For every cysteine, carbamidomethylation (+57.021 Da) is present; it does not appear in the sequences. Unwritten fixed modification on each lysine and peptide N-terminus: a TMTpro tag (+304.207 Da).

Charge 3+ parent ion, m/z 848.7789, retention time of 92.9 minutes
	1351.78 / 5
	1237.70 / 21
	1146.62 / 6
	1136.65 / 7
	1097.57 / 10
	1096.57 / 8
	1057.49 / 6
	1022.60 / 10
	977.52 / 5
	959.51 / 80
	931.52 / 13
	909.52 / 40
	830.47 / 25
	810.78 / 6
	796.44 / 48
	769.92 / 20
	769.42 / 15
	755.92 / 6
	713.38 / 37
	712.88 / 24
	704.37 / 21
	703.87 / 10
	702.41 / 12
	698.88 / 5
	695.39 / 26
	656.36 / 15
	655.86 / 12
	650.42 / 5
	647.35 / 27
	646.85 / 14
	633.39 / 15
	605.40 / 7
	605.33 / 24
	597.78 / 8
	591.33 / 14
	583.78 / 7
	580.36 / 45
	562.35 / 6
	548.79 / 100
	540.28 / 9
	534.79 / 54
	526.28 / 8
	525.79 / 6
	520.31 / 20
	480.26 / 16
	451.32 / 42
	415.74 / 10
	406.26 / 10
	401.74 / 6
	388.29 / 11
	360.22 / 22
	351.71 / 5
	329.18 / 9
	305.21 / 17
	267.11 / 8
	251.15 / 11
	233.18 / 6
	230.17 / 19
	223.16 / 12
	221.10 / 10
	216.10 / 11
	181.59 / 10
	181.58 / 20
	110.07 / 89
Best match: TNIS[Phospho]QEHITNILTDEK
Conf.: very strong
Precursor error: +0.8 ppm
Bonds covered: 13 of 15
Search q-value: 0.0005
Source protein: Coatomer alpha subunit, putative (PF3D7_0606700, C6KSR5)
Observed mass: 2543.315 Da
Order not fixed by the main ion series: S4-E6
Interpreted peaks: b7-H3PO4++ = 548.79 | imm H = 110.07 | b6-H3PO4 = 959.51 | y4 = 796.44 | y2 = 580.36 | y1 = 451.32 | y5 = 909.52 | b10-H3PO4++ M+1 = 713.38 | y3 = 695.39 | b5-H3PO4 = 830.47 | b10-H3PO4++ = 712.88 | b8-H3PO4++ = 605.33 | y8 = 1237.70 | b2 = 520.31 | b11-H3PO4++ M+1 = 769.92 | whole tag = 305.21 | b3 = 633.39 | b11-H3PO4++ = 769.42 | b9-H3PO4++ M+1 = 656.36 | b4-H3PO4 = 702.41 | int(HI-CO) = 223.16 | b9-H3PO4++ = 655.86 | int(TN) = 216.10 | int(HI) = 251.15 | y6 = 1022.60 | b1 = 406.26 | b7-H3PO4 M+1 = 1097.57 | int(ITN) = 329.18 | int(EH) = 267.11 | b7++ = 597.78 | b7-H3PO4 = 1096.57 | a3 = 605.40 | y7 = 1136.65 | y2-H2O = 562.35 | b6 = 1057.49

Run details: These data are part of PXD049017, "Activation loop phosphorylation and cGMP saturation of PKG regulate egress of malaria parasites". Species of origin: Plasmodium falciparum 3D7. Conditions of this sample: strain: 3D7; material: schizonts; treatment: compound 2 for 2 h then washout for 15 min; extract: phosphopeptides (SMOAC TiO2 and Fe-NTA), high pH reversed-phase fraction; tmt mix: PKG-GFP control, pkg T695A and pkg T695E lines (rapamycin treated), 3 biological x 2 technical replicates; fraction: 4. Proteins were subjected to digestion with trypsin. The mass spectrometer used was Orbitrap Eclipse, with HCD as the fragmentation method.